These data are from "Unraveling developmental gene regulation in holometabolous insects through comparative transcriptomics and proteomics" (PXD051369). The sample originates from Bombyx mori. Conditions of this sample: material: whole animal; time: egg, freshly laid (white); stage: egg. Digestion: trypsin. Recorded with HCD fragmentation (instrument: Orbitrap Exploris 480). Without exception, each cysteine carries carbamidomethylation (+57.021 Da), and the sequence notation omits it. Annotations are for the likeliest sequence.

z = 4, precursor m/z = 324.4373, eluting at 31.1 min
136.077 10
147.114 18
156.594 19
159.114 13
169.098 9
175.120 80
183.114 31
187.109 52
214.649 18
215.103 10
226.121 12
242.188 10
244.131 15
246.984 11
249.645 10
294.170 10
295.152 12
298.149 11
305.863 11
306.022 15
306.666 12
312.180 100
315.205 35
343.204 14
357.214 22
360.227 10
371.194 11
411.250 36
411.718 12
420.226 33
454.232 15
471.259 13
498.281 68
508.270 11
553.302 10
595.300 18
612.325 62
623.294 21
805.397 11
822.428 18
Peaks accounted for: y1+ +R (175.120) | y2+ +H (312.180) | y2++ (156.594) | y3+ +V (411.250) | y4+ +S (498.281) | y4++ (249.645) | y5+ +N (612.325) | y5++ (306.666) | y7++ +QV (420.226) | b2+ +IK (242.188) | b3+ +D (357.214) | y2-H2O+ (294.170) | y2-NH3+ (295.152) | y5-NH3+ (595.300) | y7-NH3+ (822.428) | y7-NH3++ (411.718) | internal SV-CO (159.114) | internal SV-H2O (169.098) | internal SV (187.109) | internal DV (215.103) | internal KD (244.131) | internal KDVQ (471.259)
Likeliest peptide: IKDVQVNSVHR
Match probability: 99%
PTMs: none
Mass error: +3.7 ppm
Intensity explained: 70%
Cleavages seen: 8 of 10
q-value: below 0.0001